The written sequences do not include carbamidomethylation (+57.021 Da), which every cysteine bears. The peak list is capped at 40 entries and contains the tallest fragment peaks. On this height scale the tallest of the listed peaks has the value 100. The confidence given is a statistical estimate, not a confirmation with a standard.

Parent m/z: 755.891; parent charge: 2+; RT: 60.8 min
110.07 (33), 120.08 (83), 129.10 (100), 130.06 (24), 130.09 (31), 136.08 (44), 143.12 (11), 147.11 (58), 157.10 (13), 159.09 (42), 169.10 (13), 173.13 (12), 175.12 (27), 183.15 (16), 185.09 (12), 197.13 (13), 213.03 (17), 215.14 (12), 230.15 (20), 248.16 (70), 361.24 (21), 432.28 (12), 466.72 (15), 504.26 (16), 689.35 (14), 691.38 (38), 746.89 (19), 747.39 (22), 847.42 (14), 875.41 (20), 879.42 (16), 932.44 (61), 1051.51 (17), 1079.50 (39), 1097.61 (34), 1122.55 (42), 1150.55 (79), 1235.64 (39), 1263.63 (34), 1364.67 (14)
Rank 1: RAFEQGWGFALTK (very high)
Chemical formula: C71H103N19O18; Monoisotopic mass: 1509.7728 Da; Matched intensity: 73%; Bond coverage: 7 of 12; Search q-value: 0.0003; Protein's organism: Dreissena polymorpha; Neutral mass: 1509.767 Da; Residues whose order the peaks leave open: R1-E4, Q5-W7
Matched peaks:
120.08	imm. F
129.10	y_1-H2O
130.09	y_1-NH3
147.11	y_1
159.09	imm. W
197.13	internal LT-H2O
215.14	internal LT
230.15	y_2-H2O
248.16	y_2
361.24	y_3
432.28	y_4
466.72	b_8++
504.26	b_4
746.89	precursor-H2O++
747.39	precursor-NH3++
847.42	a_7
875.41	b_7
932.44	b_8
1051.51	a_9
1079.50	b_9
1122.55	a_10
1150.55	b_10
1235.64	a_11
1263.63	b_11
1364.67	b_12

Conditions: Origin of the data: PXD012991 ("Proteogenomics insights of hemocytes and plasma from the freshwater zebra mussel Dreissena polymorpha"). This sample is of Dreissena polymorpha origin. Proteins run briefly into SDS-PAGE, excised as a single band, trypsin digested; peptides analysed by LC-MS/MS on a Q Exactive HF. Peptides were produced with trypsin as the protease.